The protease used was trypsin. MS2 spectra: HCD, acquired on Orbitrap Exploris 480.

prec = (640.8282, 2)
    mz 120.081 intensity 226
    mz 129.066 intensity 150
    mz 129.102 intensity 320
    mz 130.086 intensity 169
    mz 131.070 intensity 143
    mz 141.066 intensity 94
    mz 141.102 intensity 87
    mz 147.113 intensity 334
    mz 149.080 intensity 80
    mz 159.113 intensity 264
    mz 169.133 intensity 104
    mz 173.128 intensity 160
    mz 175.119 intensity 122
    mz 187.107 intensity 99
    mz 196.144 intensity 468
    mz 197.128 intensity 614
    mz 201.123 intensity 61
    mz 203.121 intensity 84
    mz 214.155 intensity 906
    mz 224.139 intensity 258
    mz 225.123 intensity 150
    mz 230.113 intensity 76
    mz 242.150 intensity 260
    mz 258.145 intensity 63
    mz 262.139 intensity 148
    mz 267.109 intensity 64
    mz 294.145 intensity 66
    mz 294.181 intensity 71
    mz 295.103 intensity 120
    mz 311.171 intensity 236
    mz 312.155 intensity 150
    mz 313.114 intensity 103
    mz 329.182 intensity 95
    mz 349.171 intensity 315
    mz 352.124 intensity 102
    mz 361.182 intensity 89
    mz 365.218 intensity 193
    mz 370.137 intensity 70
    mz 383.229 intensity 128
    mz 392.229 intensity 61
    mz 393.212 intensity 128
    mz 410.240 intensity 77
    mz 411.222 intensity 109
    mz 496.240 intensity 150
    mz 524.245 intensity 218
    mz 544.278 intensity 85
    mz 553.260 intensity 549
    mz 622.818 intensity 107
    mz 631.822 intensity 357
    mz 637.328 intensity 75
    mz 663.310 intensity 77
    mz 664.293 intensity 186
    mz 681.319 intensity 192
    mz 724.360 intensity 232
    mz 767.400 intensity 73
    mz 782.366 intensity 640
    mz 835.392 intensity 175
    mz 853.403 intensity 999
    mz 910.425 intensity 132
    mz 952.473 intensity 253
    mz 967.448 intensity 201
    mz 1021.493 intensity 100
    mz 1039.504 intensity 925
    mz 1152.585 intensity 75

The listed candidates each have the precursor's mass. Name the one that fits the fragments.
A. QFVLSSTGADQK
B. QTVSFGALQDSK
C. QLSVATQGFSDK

Answer: C

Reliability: almost certain
Assigned peaks: {"y1+": 147.113, "y2+": 262.139, "y3+": 349.171, "y4+": 496.240, "y5+": 553.260, "y6+": 681.319, "y7+": 782.366, "y8+": 853.403, "y9+": 952.473, "y10+": 1039.504, "y11+": 1152.585, "b2+": 242.150, "b3+": 329.182, "y1-H2O+": 129.102, "y1-NH3+": 130.086, "y6-H2O+": 663.310, "y6-NH3+": 664.293, "y8-H2O+": 835.392, "y10-H2O+": 1021.493, "b2-H2O+": 224.139, "b2-NH3+": 225.123, "b3-H2O+": 311.171, "b3-NH3+": 312.155, "b4-H2O+": 410.240, "b4-NH3+": 411.222, "b8-H2O+": 767.400, "a2+": 214.155, "prec-H2O++": 631.822, "SV-CO internal": 159.113, "LS-CO internal": 173.128, "SV internal": 187.107, "LS internal": 201.123, "TQ internal": 230.113, "SVA internal": 258.145, "immonium F": 120.081}